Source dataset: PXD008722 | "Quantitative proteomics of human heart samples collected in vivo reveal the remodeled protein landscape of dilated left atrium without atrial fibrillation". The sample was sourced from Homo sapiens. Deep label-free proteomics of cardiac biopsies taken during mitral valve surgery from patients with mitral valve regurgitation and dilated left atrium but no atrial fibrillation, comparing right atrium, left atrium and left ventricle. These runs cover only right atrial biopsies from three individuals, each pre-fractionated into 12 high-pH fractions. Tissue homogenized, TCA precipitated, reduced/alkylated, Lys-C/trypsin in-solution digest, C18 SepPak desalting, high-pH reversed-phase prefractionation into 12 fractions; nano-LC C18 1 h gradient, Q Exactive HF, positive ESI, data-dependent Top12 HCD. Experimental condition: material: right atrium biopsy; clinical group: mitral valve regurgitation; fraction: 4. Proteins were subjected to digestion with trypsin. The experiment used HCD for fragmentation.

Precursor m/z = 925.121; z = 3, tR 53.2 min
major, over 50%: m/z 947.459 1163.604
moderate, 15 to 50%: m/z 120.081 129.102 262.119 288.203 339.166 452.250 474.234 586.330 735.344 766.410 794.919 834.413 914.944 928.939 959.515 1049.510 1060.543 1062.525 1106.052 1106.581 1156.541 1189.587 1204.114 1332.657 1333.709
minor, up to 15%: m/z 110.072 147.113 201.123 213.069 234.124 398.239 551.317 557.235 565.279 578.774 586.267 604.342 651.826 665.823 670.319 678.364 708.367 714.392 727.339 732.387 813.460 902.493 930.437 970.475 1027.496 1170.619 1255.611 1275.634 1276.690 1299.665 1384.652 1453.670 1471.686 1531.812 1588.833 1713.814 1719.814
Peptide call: IREYFGGFGEVESIELPMDNKTNK
Estimated probability: 90%
Also possible: none
Calculated monoisotopic mass: 2772.3429 Da; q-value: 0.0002; Source protein: Heterogeneous nuclear ribonucleoprotein D0 (HNRNPD, Q14103); Neutral mass: 2772.341 Da
What each peak is:
  147.113 y1
  604.342 y5
  947.459 y8
  474.234 y8++
  1060.543 y9
  1189.587 y10
  970.475 b8
  1027.496 b9
  1156.541 b10
  578.774 b10++
  1255.611 b11
  1384.652 b12
  1471.686 b13
  1713.814 b15
  129.102 y1-H2O
  586.330 y5-H2O
  930.437 y8-NH3
  1453.670 b13-H2O
  727.339 b13-H2O++
  262.119 internal FGG
  586.267 internal PMDNK
  120.081 immonium F